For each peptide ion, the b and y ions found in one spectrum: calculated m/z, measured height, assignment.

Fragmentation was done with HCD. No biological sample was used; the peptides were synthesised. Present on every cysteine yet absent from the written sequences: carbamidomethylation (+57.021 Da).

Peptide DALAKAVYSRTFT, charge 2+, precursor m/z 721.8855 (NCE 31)
944.484 1.00 (y8+); 300.155 0.72 (b3+); 873.446 0.51 (y7+); 774.378 0.42 (y6+); 1072.579 0.39 (y9+);
371.193 0.29 (b4+); 536.793 0.25 (y9++); 570.325 0.24 (b6+); 1143.616 0.23 (y10+); 187.071 0.21 (b2+);
572.311 0.18 (y10++); 611.315 0.14 (y5+); 662.356 0.10 (b12++); 664.372 0.10 (y12++); 669.393 0.10 (b7+);
628.854 0.09 (y11++); 588.822 0.07 (b11++); 499.287 0.06 (b5+); 538.298 0.04 (b10++); 120.066 0.03 (y1+);
524.283 0.03 (y4+); 267.134 0.02 (y2+); 832.456 0.02 (b8+); 919.488 0.02 (b9+); 437.227 0.01 (y7++)

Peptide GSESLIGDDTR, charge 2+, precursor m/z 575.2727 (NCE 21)
563.242 1.00 (y5+); 676.326 0.77 (y6+); 474.219 0.25 (b5+); 587.304 0.21 (b6+); 876.442 0.16 (y8+);
789.410 0.13 (y7+); 276.167 0.09 (y2+); 361.135 0.08 (b4+); 506.221 0.08 (y4+); 503.246 0.06 (y9++);
274.103 0.04 (b3+); 145.061 0.03 (b2+); 391.194 0.03 (y3+); 644.325 0.03 (b7+); 1005.485 0.02 (y9+);
874.379 0.01 (b9+)

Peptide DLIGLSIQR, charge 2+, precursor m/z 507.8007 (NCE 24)
673.399 1.00 (y6+); 229.118 0.44 (b2+); 786.483 0.31 (y7+); 503.294 0.28 (y4+); 393.745 0.25 (y7++);
616.378 0.13 (y5+); 342.202 0.11 (b3+); 399.224 0.10 (b4+); 416.262 0.05 (y3+); 512.308 0.04 (b5+);
303.178 0.03 (y2+); 175.119 0.02 (y1+); 308.692 0.01 (y5++); 599.340 0.01 (b6+)

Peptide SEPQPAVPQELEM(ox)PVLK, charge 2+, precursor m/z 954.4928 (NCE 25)
1199.634 1.00 (y10+); 846.455 0.86 (y15++); 709.352 0.44 (b7+); 1466.792 0.38 (y13+); 733.900 0.37 (y13++);
442.193 0.13 (b4+); 456.318 0.07 (y4+); 1298.702 0.07 (y11+); 600.321 0.06 (y10++); 610.283 0.05 (b6+);
217.082 0.03 (b2+); 603.353 0.03 (y5+); 147.113 0.02 (y1+); 260.197 0.02 (y2+); 314.135 0.02 (b3+);
539.246 0.02 (b5+); 732.396 0.02 (y6+); 845.480 0.02 (y7+); 974.523 0.02 (y8+); 1369.740 0.02 (y12+);
649.855 0.01 (y11++); 1452.667 0.01 (b13+)